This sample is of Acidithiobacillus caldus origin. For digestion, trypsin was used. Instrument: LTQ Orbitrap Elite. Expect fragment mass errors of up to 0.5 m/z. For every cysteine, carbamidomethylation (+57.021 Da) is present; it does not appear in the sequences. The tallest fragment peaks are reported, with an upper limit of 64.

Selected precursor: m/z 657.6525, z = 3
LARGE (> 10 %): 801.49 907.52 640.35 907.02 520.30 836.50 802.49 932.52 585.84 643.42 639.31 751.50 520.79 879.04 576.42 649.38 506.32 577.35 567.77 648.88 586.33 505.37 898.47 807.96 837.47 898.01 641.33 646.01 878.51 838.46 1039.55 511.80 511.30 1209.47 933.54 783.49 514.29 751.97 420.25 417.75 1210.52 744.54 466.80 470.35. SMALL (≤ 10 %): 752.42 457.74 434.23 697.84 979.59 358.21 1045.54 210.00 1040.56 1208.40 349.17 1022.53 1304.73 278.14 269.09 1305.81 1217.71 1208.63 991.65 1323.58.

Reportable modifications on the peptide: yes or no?
No.

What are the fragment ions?
801.49 is y7, 907.02 is y17 2+, 520.30 is b11 2+, 802.49 is y7 13C, 932.52 is y8, 585.84 is b12 2+, 643.42 is y5, 505.37 is b6, 898.01 is y17-H2O 2+, 878.51 is y16 2+, 1039.55 is b11, 511.30 is b11-H2O 2+, 933.54 is y8 13C, 783.49 is y7-H2O, 744.54 is y6, 466.80 is y8 2+, 358.21 is b5, 1040.56 is b11 13C, 1022.53 is b11-NH3, 269.09 is b4-H2O

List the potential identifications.
SAGAAFHSPNVMGTGIYYK (firm, 99%)

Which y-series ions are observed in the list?
y5, y6, y7, y8, y16 and y17.

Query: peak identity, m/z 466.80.
m/z: 466.80 | Ion: y8 2+ | Description: the last 8 residues (MGTGIYYK), charge 2+

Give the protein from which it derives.
Porin (BAE27_08655, A0A1E7YM41), residues 159 to 177.

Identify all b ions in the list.
b5, b6, b11 and b12.